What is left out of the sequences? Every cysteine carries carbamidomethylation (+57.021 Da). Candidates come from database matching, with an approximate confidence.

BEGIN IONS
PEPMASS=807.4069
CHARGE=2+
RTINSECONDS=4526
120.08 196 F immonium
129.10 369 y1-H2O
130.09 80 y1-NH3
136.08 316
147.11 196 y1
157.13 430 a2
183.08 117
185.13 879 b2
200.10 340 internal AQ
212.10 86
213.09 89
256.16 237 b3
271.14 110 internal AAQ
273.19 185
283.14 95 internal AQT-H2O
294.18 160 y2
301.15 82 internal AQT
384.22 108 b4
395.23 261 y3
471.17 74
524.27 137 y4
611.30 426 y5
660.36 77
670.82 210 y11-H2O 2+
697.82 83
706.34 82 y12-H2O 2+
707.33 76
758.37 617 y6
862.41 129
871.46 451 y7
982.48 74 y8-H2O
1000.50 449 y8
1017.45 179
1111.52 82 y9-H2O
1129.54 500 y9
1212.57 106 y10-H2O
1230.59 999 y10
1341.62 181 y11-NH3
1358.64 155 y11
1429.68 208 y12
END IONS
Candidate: LAAQTEELFSETFK (prob. 99%)
Mods: none | Chemical formula: C73H112N16O25 | Explained intensity: 85% | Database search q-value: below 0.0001 | Order taken from the database: L1-A2

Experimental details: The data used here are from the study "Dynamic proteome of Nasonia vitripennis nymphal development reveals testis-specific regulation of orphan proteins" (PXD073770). Sample origin: Nasonia vitripennis. The digestion used trypsin. Instrument: Q Exactive HF.